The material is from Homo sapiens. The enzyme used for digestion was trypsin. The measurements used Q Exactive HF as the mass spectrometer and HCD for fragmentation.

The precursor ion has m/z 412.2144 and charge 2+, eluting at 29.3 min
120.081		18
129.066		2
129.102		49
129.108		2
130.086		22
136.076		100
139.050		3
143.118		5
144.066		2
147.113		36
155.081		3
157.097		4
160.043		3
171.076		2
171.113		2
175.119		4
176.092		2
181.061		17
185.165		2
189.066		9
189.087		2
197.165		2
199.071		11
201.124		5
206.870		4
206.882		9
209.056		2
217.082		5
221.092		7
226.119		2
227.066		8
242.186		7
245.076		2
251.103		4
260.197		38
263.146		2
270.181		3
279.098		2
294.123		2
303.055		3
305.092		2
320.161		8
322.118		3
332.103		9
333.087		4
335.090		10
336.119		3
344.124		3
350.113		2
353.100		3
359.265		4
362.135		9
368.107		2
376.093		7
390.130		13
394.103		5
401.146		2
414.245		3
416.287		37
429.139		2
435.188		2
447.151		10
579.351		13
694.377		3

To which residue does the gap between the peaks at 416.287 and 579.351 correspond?
A gap of 163.064 fits tyrosine (Y), residue mass 163.063.

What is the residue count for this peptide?
7 residues long.

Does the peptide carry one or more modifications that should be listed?
No modifications to list.

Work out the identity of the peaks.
{"147.11": "y1 +K", "260.20": "y2 +L", "359.27": "y3 +V", "416.29": "y4 +G", "579.35": "y5 +Y", "694.38": "y6 +D", "245.08": "b2 +ED", "129.10": "y1-H2O", "130.09": "y1-NH3", "242.19": "y2-H2O", "227.07": "b2-H2O", "390.13": "b3-H2O", "447.15": "b4-H2O", "217.08": "a2", "157.10": "internal GV", "221.09": "internal YG", "251.10": "internal DY-CO", "270.18": "internal GVL", "279.10": "internal DY", "320.16": "internal YGV", "336.12": "internal DYG", "435.19": "internal DYGV", "136.08": "imm. Y"}

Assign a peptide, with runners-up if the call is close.
EDYGVLK
Chance of being right: 99%
Not ruled out: none

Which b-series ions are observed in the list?
b2.